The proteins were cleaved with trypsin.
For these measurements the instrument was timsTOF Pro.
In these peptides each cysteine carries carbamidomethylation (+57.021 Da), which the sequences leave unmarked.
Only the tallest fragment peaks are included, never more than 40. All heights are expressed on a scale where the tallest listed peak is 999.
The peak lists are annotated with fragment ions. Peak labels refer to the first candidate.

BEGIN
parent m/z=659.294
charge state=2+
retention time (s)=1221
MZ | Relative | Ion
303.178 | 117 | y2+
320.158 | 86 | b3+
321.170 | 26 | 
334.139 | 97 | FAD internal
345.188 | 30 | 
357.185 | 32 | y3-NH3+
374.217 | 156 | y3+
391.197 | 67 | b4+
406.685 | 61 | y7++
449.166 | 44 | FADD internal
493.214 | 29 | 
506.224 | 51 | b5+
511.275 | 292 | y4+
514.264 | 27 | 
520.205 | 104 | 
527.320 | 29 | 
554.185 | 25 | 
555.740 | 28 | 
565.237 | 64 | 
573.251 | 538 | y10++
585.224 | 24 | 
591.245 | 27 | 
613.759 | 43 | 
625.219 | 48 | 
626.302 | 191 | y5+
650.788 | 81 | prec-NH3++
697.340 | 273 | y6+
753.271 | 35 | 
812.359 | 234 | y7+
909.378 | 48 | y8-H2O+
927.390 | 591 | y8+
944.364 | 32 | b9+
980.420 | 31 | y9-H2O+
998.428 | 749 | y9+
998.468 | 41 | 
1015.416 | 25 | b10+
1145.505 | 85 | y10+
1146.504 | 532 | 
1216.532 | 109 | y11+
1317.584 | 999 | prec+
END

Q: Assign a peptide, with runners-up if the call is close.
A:
1. TAFADDADHAQR | 0.99

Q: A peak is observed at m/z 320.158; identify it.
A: At m/z 320.158 the ion is b3+, which denotes the first 3 residues (TAF), charge 1+.

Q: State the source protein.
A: Ribonucleoside-diphosphate reductase (CCNA_03607, A0A0H3CC10), residues 74 to 85.

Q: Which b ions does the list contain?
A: b3, b4, b5, b9 and b10.

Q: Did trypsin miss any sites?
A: The peptide contains none.